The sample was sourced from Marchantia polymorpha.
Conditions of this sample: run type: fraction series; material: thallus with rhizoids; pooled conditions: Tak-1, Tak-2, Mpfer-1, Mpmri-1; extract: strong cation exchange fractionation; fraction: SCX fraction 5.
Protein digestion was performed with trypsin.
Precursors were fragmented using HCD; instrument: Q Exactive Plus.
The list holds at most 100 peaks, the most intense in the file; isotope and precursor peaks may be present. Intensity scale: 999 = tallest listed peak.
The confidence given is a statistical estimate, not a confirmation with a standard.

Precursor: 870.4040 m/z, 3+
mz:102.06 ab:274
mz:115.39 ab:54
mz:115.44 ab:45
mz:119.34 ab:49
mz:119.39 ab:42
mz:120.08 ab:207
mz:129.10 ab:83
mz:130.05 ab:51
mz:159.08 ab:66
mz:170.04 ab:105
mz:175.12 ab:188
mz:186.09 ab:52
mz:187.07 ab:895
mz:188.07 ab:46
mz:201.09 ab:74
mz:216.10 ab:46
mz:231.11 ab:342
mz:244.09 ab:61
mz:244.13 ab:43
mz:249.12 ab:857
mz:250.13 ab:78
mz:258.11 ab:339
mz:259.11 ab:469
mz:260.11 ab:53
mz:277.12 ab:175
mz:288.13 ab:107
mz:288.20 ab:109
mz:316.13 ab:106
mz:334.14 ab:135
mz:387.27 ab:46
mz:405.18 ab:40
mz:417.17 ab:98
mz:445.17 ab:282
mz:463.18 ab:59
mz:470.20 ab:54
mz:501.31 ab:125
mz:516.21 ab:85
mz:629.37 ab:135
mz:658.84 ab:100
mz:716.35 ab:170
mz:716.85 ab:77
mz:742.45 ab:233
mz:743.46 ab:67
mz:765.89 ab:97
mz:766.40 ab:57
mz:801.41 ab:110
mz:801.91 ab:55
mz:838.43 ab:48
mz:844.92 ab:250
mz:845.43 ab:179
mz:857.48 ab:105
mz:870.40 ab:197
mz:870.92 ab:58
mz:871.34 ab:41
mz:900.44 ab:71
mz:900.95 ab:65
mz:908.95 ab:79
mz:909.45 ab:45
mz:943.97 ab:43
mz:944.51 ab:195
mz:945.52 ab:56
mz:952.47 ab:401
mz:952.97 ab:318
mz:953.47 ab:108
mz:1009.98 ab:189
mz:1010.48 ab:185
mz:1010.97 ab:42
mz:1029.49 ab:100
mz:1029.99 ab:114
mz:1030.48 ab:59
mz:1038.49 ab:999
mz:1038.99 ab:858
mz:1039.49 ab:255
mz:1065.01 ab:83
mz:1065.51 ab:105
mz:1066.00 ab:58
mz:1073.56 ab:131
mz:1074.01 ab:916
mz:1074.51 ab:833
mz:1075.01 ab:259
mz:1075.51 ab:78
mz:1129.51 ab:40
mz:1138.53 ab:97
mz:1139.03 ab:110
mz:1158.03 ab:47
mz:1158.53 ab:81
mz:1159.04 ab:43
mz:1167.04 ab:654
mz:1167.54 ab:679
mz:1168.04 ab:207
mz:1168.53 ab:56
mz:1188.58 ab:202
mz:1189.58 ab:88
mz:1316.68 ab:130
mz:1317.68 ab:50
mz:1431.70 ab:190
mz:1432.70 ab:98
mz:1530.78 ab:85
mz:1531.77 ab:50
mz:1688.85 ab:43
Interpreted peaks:
102.06,a1
120.08,imm(F)
159.08,SA internal
175.12,y1
187.07,GE internal
188.07,GE internal isotope
201.09,EA internal
216.10,SQ internal
244.09,AGD internal
244.13,DK internal
249.12,a2
250.13,a2 isotope
258.11,GEA internal
259.11,b2-H2O
260.11,b2-H2O isotope
277.12,b2
288.20,y2
316.13,b3-H2O
334.14,b3
387.27,y3
405.18,FGEA internal
445.17,b4-H2O
463.18,b4
501.31,y4
516.21,b5-H2O
629.37,y5
658.84,y11++
716.35,y12++
716.85,y12++ isotope
742.45,y6
743.46,y6 isotope
765.89,y13++
766.40,y13++ isotope
801.41,y14++
801.91,y14++ isotope
844.92,y15++
845.43,y15++ isotope
857.48,y7
870.40,precursor+++
900.44,y16-NH3++
900.95,y16-NH3++ isotope
908.95,y16++
909.45,y16++ isotope
944.51,y8
945.52,y8 isotope
952.47,y17++
952.97,y17++ isotope
953.47,y17++ 2nd isotope
1009.98,y18++
1010.48,y18++ isotope
1029.49,y19-H2O++
1029.99,y19-H2O++ isotope
1030.48,y19-H2O++ 2nd isotope
1038.49,y19++
1038.99,y19++ isotope
1039.49,y19++ 2nd isotope
1065.01,y20-H2O++
1065.51,y20-H2O++ isotope
1066.00,y20-H2O++ 2nd isotope
1073.56,y9
1074.01,y20++
1074.51,y20++ isotope
1075.01,y20++ 2nd isotope
1075.51,y20++ 3rd isotope
1138.53,y21++
1139.03,y21++ isotope
1158.03,y22-H2O++
1158.53,y22-NH3++
1159.04,y22-NH3++ isotope
1167.04,y22++
1167.54,y22++ isotope
1168.04,y22++ 2nd isotope
1188.58,y10
1189.58,y10 isotope
1316.68,y11
1317.68,y11 isotope
1431.70,y12
1432.70,y12 isotope
1530.78,y13
1531.77,y13 isotope
1688.85,y15
Shortlist:
1. EFGEAGDSQSAVDKDESDLQNVIR (very high, 99%)
Modified residues: none
Molecular formula: C107H169N31O45
Precursor error: +0.5 ppm
Bond coverage: 22 of 23
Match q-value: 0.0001
Organism: Marchantia polymorpha
Order not shown by the fragments: E1-F2